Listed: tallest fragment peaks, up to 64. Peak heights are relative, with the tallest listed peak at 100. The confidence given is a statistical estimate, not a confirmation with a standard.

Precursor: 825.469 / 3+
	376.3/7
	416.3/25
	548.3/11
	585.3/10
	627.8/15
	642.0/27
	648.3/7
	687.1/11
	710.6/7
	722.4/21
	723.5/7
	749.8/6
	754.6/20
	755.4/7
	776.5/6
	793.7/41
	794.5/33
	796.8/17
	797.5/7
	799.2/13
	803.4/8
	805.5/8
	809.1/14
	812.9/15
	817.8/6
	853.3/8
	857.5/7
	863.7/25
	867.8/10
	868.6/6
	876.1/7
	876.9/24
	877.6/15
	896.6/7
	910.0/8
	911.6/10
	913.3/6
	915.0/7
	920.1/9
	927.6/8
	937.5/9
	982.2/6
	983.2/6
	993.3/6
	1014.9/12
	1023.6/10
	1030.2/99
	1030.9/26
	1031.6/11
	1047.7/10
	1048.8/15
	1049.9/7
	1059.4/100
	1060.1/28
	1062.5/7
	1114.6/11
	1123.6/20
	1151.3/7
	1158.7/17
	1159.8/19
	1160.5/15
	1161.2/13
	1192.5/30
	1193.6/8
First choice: [TMT6plex]-WPGLEK[TMT6plex]LPEEDSSTAK[TMT6plex]
Reliability: almost certain
Modified residues: a TMT 6/10/11-plex tag on the N-terminus, a TMT 6/10/11-plex tag on K6 and a TMT 6/10/11-plex tag on K16
Share of listed intensity explained: 30%
From protein: Molybdenum cofactor biosynthesis protein 1 (Mocs1, Q5RKZ7)
Precursor neutral mass: 2473.385 Da
Fragment matches:
mz,ion
376.3,y1
416.3,b1
548.3,y3 or y8++
585.3,b6++
642.0,b7++
722.4,y5
723.5,y5 iso1
876.9,b11++
896.6,y12++
911.6,b12-H2O++
1014.9,b14++
1030.2,y15++
1192.5,y9
1193.6,y9 iso1

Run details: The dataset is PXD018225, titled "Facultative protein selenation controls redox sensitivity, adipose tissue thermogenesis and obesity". The sample was obtained from Mus musculus. Digestion: trypsin. Instrument and fragmentation method: LTQ Orbitrap Velos, CID. Fragment tolerance: 0.5 m/z.